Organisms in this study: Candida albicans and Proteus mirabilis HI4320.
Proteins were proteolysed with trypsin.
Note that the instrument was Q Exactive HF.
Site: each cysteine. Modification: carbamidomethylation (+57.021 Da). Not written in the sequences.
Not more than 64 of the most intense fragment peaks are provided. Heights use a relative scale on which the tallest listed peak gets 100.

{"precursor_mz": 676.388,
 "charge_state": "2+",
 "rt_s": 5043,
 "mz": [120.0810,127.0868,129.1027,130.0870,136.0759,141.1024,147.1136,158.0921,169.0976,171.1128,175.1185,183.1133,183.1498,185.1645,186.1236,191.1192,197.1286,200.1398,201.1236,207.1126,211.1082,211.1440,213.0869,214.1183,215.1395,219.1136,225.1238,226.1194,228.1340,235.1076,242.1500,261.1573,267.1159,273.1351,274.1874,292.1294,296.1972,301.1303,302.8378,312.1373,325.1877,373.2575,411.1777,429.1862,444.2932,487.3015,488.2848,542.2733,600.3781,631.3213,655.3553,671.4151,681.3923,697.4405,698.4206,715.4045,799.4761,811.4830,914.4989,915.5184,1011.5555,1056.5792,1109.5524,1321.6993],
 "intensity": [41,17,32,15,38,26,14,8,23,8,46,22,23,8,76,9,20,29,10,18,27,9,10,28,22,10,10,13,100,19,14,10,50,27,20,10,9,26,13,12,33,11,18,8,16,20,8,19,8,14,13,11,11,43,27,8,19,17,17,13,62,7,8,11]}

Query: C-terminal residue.
The residue is arginine (R).

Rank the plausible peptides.
LNLPDQNIAVVR
ID confidence: very strong, 99%

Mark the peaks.
228.1340: b2, 1011.5555: y9, 175.1185: y1, 325.1877: int(NLP), 200.1398: a2, 211.1082: b2-NH3, 274.1874: y2, 799.4761: y7, 914.4989: y8, 444.2932: y4, 373.2575: y3, 671.4151: y6, 158.0921: y1-NH3
Probable second peptide in the scan: HYQLIPINLNK (2+, m/z 676.89): 147.1136: y1, 261.1573: y2, 301.1303: b2, 429.1862: b3, 488.2848: y4, 542.2733: b4, 655.3553: b5, 698.4206: y6